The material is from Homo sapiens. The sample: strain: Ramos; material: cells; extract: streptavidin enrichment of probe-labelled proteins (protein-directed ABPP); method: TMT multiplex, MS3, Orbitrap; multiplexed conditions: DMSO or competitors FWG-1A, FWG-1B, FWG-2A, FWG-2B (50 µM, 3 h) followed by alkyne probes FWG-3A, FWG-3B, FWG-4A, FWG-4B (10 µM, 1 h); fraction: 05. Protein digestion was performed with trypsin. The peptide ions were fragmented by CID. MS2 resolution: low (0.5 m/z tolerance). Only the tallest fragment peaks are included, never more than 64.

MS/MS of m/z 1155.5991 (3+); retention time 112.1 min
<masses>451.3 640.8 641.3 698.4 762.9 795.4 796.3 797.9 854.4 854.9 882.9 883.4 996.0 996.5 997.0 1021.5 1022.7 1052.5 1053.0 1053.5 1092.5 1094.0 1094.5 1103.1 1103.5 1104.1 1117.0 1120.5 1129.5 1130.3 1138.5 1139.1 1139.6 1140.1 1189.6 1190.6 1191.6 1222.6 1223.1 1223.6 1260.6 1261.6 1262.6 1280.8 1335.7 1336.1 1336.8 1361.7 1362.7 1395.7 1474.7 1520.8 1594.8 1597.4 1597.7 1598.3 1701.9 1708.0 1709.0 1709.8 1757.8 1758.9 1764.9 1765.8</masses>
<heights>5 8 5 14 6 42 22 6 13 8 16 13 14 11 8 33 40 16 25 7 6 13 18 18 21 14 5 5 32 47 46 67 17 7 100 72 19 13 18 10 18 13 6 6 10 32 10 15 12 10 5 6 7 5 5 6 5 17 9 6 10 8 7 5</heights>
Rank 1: [TMTpro]-RETLFTLDDQALGPELTAPAPEPPAEEPR (0.99)
Formula: C147[13C]7H243N37[15N]2O51; Mass error: -1.2 ppm; Share of listed intensity explained: 64%; Backbone bonds with an ion: 14 of 28; From protein: Conserved oligomeric Golgi complex subunit 8 (COG8, Q96MW5); Protein positions: 559-587; Protein's organism: Homo sapiens
Ions assigned: b8^2+ 640.8 | y6 698.4 | y7 795.4 | y7 isotope 796.3 | b11^2+ 797.9 | b12^2+ 854.4 | b13^2+ 882.9 | b15^2+ 996.0 | y9 1021.5 | b16^2+ 1053.0 | y10 1092.5 | b17-18^2+ 1094.0 | b17^2+ 1103.5 | b18-18^2+ 1129.5 | b18^2+ 1139.1 | y11 1189.6 | y11 isotope 1190.6 | b20^2+ 1223.1 | y12 1260.6 | y12 isotope 1261.6 | b8 1280.8 | b22^2+ 1336.1 | y13 1361.7 | y13 isotope 1362.7 | b9 1395.7 | y14 1474.7 | b11 1594.8 | b27^2+ 1597.4 | b12 1708.0 | b12 isotope 1709.0 | y17 1757.8 | y17 isotope 1758.9 | b13 1764.9 | b13 isotope 1765.8